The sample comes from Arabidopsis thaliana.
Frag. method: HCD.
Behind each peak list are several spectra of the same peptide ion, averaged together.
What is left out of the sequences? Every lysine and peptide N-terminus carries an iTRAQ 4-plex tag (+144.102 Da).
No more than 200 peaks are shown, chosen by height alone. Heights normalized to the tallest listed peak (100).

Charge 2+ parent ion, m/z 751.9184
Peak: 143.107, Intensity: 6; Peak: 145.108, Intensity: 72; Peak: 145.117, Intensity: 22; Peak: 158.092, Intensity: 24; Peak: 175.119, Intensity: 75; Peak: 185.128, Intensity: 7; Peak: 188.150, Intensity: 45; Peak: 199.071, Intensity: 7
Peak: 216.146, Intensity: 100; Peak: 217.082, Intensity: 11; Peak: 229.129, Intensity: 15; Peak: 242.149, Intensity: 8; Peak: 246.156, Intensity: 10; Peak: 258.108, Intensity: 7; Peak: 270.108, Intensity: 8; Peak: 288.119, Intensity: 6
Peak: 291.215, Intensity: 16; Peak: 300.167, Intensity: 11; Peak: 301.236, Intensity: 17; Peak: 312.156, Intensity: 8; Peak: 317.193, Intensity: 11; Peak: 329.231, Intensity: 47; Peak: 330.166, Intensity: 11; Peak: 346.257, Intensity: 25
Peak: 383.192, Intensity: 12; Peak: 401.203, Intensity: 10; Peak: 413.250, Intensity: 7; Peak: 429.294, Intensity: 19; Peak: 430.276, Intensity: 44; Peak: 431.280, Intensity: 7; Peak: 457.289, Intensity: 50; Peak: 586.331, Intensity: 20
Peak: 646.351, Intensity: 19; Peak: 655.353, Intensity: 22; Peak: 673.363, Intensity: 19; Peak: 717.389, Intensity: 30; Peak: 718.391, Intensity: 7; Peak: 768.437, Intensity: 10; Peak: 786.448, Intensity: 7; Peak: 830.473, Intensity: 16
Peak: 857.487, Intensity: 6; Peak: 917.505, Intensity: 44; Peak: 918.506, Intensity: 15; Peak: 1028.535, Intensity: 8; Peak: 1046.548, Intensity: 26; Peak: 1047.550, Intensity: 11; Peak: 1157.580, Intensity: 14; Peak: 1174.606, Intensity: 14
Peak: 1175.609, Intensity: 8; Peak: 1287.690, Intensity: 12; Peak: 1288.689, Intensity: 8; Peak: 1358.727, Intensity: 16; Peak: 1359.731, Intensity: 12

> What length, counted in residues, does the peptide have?
Residues: 13.

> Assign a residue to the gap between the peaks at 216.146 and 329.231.
The interval measures 113.085 and matches leucine or isoleucine (L/I), residue mass 113.084.

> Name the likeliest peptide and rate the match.
ALQESLASELAAR (prob. 0.99)

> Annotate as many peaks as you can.
m/z 175.119: y1
m/z 246.156: y2
m/z 317.193: y3
m/z 430.276: y4
m/z 646.351: y6
m/z 717.389: y7
m/z 830.473: y8
m/z 917.505: y9
m/z 1046.548: y10
m/z 1174.606: y11
m/z 1287.690: y12
m/z 216.146: b1
m/z 329.231: b2
m/z 457.289: b3
m/z 586.331: b4
m/z 673.363: b5
m/z 786.448: b6
m/z 857.487: b7
m/z 158.092: y1-NH3
m/z 229.129: y2-NH3
m/z 300.167: y3-NH3
m/z 413.250: y4-NH3
m/z 1028.535: y10-H2O
m/z 1157.580: y11-NH3
m/z 655.353: b5-H2O
m/z 768.437: b6-H2O
m/z 188.150: a1
m/z 301.236: a2
m/z 429.294: a3
m/z 185.128: int. LA
m/z 199.071: int. ES-H2O
m/z 217.082: int. ES
m/z 242.149: int. LQ
m/z 258.108: int. QE
m/z 270.108: int. ASE-H2O
m/z 288.119: int. ASE
m/z 312.156: int. ESL-H2O
m/z 330.166: int. ESL
m/z 401.203: int. ESLA
m/z 145.108: tag ion
m/z 431.280: y4 13C
m/z 718.391: y7 13C
m/z 918.506: y9 13C
m/z 1047.550: y10 13C
m/z 1175.609: y11 13C
m/z 1288.689: y12 13C

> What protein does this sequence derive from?
ATP synthase gamma chain 1, chloroplastic (ATPC1, Q01908), residues 316 to 328.